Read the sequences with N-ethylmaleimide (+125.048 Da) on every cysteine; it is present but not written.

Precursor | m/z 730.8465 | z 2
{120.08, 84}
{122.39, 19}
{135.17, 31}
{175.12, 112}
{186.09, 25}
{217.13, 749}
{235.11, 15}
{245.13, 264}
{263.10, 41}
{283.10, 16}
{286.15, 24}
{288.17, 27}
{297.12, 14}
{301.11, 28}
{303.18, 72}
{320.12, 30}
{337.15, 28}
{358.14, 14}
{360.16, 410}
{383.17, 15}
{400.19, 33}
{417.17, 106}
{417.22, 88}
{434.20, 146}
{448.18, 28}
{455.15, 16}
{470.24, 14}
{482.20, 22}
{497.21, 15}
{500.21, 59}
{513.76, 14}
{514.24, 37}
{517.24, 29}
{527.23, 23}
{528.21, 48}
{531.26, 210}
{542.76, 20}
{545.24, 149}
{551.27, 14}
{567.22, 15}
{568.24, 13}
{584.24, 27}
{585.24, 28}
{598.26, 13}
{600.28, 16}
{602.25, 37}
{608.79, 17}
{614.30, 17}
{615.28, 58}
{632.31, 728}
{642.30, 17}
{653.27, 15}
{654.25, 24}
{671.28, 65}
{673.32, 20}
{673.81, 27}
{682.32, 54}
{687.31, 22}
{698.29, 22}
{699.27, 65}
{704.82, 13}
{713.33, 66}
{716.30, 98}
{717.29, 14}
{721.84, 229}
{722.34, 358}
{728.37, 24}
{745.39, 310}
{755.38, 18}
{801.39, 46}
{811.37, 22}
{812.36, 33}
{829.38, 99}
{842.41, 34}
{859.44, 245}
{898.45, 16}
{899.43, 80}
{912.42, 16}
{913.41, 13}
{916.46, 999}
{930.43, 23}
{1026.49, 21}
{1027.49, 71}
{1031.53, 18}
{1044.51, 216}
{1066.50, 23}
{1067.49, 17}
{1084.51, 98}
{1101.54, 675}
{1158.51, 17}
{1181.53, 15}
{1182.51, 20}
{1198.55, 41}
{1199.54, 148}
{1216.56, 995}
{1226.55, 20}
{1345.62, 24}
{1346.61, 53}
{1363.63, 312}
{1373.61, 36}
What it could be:
#1 PFDGQGNITNNQR (confidence 99%)
Modified residues: none
Molecular formula: C60H93N21O22
Theoretical neutral mass: 1459.6804 Da
Cleavages seen: 12 of 12
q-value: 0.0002
Cleavage: one end was not made by the enzyme
Assigned peaks: imm. F = 120.08 | y1 = 175.12 | internal GQ = 186.09 | a2 = 217.13 | internal FD-CO = 235.11 | b2 = 245.13 | internal FD = 263.10 | y2-NH3 = 286.15 | internal DGQ = 301.11 | y2 = 303.18 | internal FDG = 320.12 | internal DGQG = 358.14 | b3 = 360.16 | y3-NH3 = 400.19 | b4 = 417.17 | y3 = 417.22 | internal FDGQ = 448.18 | y9-H2O 2+ = 513.76 | y4-NH3 = 514.24 | a5 = 517.24 | b5-H2O = 527.23 | b5-NH3 = 528.21 | y4 = 531.26 | y10-NH3 2+ = 542.76 | b5 = 545.24 | y10 2+ = 551.27 | b6-H2O = 584.24 | y11-NH3 2+ = 600.28 | b6 = 602.25 | y11 2+ = 608.79 | y5-H2O = 614.30 | y5-NH3 = 615.28 | y5 = 632.31 | y12-H2O 2+ = 673.32 | y12-NH3 2+ = 673.81 | y12 2+ = 682.32 | b7-H2O = 698.29 | b7-NH3 = 699.27 | b7 = 716.30 | parent-H2O 2+ = 721.84 | parent-NH3 2+ = 722.34 | y6-NH3 = 728.37 | y6 = 745.39 | a8 = 801.39 | b8-H2O = 811.37 | b8-NH3 = 812.36 | b8 = 829.38 | y7-NH3 = 842.41 | y7 = 859.44 | y8-H2O = 898.45 | y8-NH3 = 899.43 | b9-H2O = 912.42 | b9-NH3 = 913.41 | y8 = 916.46 | b9 = 930.43 | y9-NH3 = 1027.49 | y9 = 1044.51 | y10-NH3 = 1084.51 | y10 = 1101.54 | b11 = 1158.51 | y11-H2O = 1198.55 | y11-NH3 = 1199.54 | y11 = 1216.56 | y12-H2O = 1345.62 | y12-NH3 = 1346.61 | y12 = 1363.63

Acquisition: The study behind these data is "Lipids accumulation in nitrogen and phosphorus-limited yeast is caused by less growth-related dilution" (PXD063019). The study covers Yarrowia lipolytica and Rhodotorula toruloides. Recorded for this sample: strain: IFO0880; material: cells; method: label-free data-dependent acquisition, Orbitrap Fusion Lumos. Protein cleavage by trypsin. For these spectra the fragmentation method was HCD.